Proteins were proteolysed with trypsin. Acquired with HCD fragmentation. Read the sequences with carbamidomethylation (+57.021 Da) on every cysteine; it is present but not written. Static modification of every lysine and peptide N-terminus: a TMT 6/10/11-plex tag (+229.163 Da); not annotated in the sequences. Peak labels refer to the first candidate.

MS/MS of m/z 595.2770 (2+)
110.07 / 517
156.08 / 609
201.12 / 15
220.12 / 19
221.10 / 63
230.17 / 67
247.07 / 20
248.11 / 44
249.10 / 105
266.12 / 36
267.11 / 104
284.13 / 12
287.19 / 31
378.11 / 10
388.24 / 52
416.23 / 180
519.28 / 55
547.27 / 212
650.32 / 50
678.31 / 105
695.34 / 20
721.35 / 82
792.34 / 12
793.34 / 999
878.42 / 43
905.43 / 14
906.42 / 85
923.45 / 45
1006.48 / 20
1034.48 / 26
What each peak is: 156.08 y1 +H | 284.13 y2 +Q | 287.19 b1 +G | 416.23 b2 +E | 547.27 b3 +M | 678.31 b4 +M | 793.34 b5 +D | 906.42 b6 +L | 1034.48 b7 +Q | 266.12 y2-H2O | 267.11 y2-NH3 | 248.11 y4-NH3^2 | 388.24 a2 | 519.28 a3 | 650.32 a4 | 878.42 a6 | 1006.48 a7 | 247.07 internal-MD | 378.11 internal-MMD | 110.07 imm. H | 230.17 cleaved tag
Proposed sequence: GEMMDLQH
Probability correct: 0.99
Modifications: only the fixed ones | Calculated monoisotopic mass: 1188.5470 Da | Precursor mass error: -6.4 ppm | Share of listed intensity explained: 90% | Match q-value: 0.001